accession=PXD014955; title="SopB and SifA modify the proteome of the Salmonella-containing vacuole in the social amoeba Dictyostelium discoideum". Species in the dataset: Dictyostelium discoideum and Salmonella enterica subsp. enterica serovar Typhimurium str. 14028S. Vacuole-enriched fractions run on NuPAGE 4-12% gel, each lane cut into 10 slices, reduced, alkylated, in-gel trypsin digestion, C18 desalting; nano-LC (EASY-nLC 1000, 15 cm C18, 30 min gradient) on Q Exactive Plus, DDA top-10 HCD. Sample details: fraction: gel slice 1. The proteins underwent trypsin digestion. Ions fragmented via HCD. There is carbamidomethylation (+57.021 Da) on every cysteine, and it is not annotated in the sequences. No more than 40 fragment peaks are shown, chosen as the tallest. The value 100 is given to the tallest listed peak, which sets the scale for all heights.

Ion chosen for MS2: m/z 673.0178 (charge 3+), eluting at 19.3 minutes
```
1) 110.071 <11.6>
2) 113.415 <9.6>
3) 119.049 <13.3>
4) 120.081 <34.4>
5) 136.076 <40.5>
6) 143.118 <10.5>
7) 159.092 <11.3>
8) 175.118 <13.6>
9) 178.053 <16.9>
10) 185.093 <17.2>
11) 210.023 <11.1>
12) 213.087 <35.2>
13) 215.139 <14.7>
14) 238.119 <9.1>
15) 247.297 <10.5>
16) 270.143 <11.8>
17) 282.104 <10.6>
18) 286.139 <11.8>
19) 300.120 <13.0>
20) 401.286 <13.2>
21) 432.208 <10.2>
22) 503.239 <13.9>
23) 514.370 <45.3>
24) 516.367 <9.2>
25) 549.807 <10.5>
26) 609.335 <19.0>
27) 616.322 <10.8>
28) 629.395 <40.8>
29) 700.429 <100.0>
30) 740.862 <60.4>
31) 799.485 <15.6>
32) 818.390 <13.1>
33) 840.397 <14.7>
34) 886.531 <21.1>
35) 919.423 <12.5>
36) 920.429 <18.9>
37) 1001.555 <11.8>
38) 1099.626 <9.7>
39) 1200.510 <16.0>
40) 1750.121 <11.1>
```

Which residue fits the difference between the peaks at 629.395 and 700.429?
The gap comes to 71.034. The residue that fits is alanine (A), residue mass 71.037.

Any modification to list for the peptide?
No.

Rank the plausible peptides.
FFHAISDTPDSVADILIR (prob. 99%)

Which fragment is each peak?
immonium H 110.071; immonium F 120.081; y1 175.118; int(PD-CO) 185.093; int(PD) 213.087; int(VAD) 286.139; int(PDS) 300.120; y3 401.286; b4 503.239; y4 514.370; y10 2+ 549.807; b5 616.322; y5 629.395; y6 700.429; b7 818.390; y8 886.531; b8 919.423; y9 1001.555

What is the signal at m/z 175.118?
The peak at m/z 175.118 belongs to y1, i.e. the last residue (R), charge 1+.

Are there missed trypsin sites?
None.

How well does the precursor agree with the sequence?
Error 0.0 ppm vs. calculated m/z 673.0178.